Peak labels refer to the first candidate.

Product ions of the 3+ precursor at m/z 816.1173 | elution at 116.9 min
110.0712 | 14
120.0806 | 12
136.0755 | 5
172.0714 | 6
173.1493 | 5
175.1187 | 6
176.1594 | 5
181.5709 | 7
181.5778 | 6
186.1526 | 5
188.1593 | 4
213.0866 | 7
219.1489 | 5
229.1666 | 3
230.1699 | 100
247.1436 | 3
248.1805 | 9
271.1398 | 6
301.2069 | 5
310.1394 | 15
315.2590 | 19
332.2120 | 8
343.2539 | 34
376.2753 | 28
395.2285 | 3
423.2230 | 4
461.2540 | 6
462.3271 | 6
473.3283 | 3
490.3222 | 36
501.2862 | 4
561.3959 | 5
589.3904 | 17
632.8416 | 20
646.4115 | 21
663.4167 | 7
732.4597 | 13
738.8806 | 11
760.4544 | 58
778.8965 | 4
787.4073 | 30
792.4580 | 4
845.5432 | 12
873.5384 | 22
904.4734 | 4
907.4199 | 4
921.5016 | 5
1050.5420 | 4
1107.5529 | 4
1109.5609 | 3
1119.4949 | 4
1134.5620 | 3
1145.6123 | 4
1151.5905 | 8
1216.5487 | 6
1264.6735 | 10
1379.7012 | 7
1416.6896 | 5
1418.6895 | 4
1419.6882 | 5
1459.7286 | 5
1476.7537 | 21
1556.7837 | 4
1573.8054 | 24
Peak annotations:
ion	m/z
y_1	376.2753
y_3	663.4167
y_3^2	332.2120
y_4	792.4580
y_5	921.5016
y_5^2	461.2540
y_6	1050.5420
y_7	1151.5905
y_8	1264.6735
y_8^2	632.8416
y_9	1379.7012
y_10	1476.7537
y_10^2	738.8806
y_11	1573.8054
y_11^2	787.4073
b_1	343.2539
b_2	490.3222
b_3	589.3904
b_4	646.4115
b_5	760.4544
b_6	873.5384
y_5-NH3	904.4734
y_7-NH3	1134.5620
y_10-NH3	1459.7286
y_11-NH3	1556.7837
y_11-NH3^2	778.8965
a_1	315.2590
a_2	462.3271
a_3	561.3959
a_5	732.4597
a_6	845.5432
int(GN)	172.0714
int(PD)	213.0866
int(FV-CO)	219.1489
int(FV)	247.1436
int(VGN)	271.1398
int(PPD)	310.1394
int(LPPD)	423.2230
Imm-F	120.0806
intact tag	230.1699
Hits:
1) (+229.16)-LFVGNLPPDITEEEMRK(+229.16) (99%)
Mods: a TMT 6/10/11-plex tag on the N-terminus and a TMT 6/10/11-plex tag on K17; Molecular formula: C104[13C]8H182N24[15N]2O32S; Monoisotopic mass: 2445.3343 Da; Intensity explained: 83%; Backbone bonds with an ion: 15 of 16; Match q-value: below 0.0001; Taxon: Mus musculus

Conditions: Material from Mus musculus was analysed. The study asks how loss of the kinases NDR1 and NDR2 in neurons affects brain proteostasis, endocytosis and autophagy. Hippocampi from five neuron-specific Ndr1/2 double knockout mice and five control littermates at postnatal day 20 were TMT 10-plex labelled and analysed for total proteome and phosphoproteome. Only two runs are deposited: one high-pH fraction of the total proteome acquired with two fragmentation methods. The sample: strain: C57BL/6J background; material: hippocampus; time: postnatal day 20; extract: total proteome (phospho-enrichment flow-through), high-pH reversed-phase fraction; tmt mix: 5 control and 5 Ndr1/2 double knockout hippocampi; fraction: high-pH fraction 4. Proteolytic enzyme: trypsin. Instrument = Orbitrap Eclipse; fragmentation = HCD.